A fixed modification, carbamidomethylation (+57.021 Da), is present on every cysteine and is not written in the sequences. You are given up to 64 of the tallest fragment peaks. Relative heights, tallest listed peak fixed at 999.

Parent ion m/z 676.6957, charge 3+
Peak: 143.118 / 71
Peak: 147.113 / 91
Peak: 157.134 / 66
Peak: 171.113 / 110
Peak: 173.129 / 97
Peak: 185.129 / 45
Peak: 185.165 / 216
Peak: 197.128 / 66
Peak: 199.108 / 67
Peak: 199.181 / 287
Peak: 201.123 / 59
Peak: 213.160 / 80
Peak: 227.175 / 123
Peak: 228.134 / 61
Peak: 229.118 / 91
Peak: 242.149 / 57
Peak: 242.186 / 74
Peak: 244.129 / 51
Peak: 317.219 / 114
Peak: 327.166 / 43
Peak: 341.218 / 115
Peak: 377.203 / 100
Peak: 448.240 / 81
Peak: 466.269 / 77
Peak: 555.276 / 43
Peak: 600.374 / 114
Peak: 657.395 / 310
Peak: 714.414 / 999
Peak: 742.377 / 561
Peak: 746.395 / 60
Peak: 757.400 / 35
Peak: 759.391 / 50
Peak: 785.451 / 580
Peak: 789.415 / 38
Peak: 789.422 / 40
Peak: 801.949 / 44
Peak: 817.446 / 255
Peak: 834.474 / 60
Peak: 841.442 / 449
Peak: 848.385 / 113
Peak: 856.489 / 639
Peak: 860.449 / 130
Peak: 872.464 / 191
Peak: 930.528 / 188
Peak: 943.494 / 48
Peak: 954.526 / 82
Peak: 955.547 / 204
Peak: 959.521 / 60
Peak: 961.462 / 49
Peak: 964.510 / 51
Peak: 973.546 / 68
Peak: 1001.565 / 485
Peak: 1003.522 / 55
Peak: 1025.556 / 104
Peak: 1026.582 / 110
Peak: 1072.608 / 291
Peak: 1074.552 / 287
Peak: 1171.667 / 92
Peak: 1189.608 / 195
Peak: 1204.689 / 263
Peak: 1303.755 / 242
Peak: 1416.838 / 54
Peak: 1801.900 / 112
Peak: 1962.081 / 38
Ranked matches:
1. IISSDKDLMAIVFFATEK [secure]
Modifications: none | Error: +0.2 ppm | Explained intensity: 28% | Bonds covered: 10 of 17 | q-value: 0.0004 | Protein match: DNA helicase (NEMVEDRAFT_v1g238226, A7RH48) | Observed mass: 2027.065 Da
Matched peaks: 147.113 (y1) | 199.181 (a2) | 227.175 (b2) | 377.203 (y3) | 448.240 (y4) | 742.377 (y6) | 759.391 (b7) | 817.446 (b15-H2O^2) | 841.442 (y7) | 872.464 (b8) | 954.526 (y8) | 1003.522 (b9) | 1025.556 (y9) | 1074.552 (b10) | 1801.900 (y16)

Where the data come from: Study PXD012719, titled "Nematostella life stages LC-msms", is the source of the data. The analysed material came from Nematostella vectensis. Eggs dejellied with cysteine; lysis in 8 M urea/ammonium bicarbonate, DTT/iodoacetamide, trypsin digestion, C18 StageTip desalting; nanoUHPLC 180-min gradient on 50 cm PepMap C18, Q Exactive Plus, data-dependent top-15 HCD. Proteins were subjected to digestion with trypsin. Note that fragments of known charge are reported as if singly charged.